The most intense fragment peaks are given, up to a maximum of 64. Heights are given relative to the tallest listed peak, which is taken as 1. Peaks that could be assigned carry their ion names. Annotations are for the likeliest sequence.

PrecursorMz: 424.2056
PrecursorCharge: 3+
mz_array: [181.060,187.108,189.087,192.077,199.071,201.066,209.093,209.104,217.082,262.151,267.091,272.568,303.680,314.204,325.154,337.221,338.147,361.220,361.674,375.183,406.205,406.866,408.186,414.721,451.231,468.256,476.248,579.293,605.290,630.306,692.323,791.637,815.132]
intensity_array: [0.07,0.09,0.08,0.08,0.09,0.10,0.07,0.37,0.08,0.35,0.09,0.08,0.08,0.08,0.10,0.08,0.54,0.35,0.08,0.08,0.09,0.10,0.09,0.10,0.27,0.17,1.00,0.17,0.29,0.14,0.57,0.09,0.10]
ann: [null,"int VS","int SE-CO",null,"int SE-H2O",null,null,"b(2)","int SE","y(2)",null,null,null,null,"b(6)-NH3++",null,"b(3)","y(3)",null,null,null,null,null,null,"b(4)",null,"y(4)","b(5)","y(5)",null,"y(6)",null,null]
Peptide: AHELQSEDVSR
Reliability: confident
Calculated mass: 1269.5949 Da
Precursor mass error: +0.0 ppm
Share of listed intensity explained: 71%
Cleavages seen: 8 of 10
Protein match: Protein MLP2 (MLP2, P40457)
Location: 1341-1351
Taxon: Saccharomyces cerevisiae
Observed mass: 1269.595 Da
Residues the ladder does not order: A1-H2, S10-R11

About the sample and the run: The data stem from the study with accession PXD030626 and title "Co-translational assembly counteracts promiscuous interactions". Sample organism: Saccharomyces cerevisiae. The digestion used trypsin. These spectra were measured on Orbitrap Fusion Lumos. These are deconvoluted peaks, so an ion of higher charge, the precursor included, can appear at its 1+ m/z.